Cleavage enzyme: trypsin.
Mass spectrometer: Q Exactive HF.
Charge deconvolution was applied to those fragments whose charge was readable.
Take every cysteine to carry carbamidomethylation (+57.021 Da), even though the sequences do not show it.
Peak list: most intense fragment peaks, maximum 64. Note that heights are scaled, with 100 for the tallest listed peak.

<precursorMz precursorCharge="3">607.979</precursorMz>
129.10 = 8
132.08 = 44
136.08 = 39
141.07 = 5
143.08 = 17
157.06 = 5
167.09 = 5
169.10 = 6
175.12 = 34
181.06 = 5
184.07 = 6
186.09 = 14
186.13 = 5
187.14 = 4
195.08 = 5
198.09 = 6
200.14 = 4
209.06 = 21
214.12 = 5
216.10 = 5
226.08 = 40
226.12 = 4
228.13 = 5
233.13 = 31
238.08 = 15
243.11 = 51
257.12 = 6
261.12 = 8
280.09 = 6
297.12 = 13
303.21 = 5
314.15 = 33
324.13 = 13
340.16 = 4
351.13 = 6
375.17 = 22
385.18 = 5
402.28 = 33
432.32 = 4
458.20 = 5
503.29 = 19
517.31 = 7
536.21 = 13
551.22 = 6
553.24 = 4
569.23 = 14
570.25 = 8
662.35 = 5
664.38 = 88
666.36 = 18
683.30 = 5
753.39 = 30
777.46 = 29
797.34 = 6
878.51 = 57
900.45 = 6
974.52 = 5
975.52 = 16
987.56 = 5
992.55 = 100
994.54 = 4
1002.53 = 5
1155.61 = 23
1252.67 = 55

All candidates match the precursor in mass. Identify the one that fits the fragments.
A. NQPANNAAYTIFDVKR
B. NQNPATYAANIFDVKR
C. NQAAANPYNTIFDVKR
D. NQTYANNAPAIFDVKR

The answer is C. Ion matches (b and y): 9 for A, 7 for B, 13 for C and 7 for D.

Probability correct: 99%
Interpreted peaks: y1 (175.12); y2 (303.21); y3 (402.28); y4 (517.31); y5 (664.38); y6 (777.46); y7 (878.51); y8 (992.55); y9 (1155.61); y10 (1252.67); b2 (243.11); b3 (314.15); b4 (385.18); y8-NH3 (975.52); b2-NH3 (226.08); b3-NH3 (297.12); b6-NH3 (553.24); int AA (143.08); int AN (186.09); int NT-H2O (198.09); int AAA (214.12); int NT (216.10); int PY-CO (233.13); int AAN (257.12); int PY (261.12); int NPY (375.17); imm Y (136.08)